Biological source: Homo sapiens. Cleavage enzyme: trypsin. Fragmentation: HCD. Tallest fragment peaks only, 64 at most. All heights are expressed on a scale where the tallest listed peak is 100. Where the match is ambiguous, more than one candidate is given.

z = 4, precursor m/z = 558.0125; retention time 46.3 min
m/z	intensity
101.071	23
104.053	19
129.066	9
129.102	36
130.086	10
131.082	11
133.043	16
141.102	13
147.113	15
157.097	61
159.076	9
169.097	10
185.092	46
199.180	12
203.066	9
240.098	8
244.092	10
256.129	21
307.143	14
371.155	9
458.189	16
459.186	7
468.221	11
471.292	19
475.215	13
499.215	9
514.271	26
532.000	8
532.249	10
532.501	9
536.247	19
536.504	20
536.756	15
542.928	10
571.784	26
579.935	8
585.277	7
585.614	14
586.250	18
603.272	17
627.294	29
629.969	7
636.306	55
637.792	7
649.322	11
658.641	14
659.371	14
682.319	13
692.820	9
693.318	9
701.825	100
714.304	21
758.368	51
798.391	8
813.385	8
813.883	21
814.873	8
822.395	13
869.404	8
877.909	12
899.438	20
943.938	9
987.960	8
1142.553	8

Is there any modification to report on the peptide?
Yes, this peptide carries carbamidomethylation on C18.

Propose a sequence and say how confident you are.
1) SPASDQQLMEDKTSRFTC(+57.02)K (prob. 99%)

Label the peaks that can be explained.
701.825: y11++
157.097: a2
636.306: y10++
758.368: y12++
185.092: b2
129.102: y1-H2O
627.294: y10-H2O++
571.784: y9++
514.271: y8++
101.071: Imm-Q
813.883: y13-NH3++
256.129: b3
714.304: b7
899.438: y7
104.053: Imm-M
586.250: b6
133.043: Imm-C(cam)
458.189: b5
147.113: y1
307.143: y2
658.641: y16+++
822.395: y13++
682.319: y17+++
141.102: int PA-CO
877.909: y14-NH3++
468.221: y11+++
131.082: int AS-CO
130.086: y1-NH3
244.092: int DQ
169.097: int PA
371.155: int PASD
499.215: int PASDQ
693.318: y11-NH3++
159.076: int AS
943.938: y15++
203.066: int SD
692.820: y11-H2O++
798.391: y6
813.385: y13-H2O++
1142.553: y9
459.186: int SDQQ

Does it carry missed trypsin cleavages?
Count: 2. Location: after K12 and R15.

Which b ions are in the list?
b2, b3, b5, b6 and b7.

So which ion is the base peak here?
m/z 701.825 represents y11++, namely the last 11 residues (MEDKTSRFTCK), charge 2+.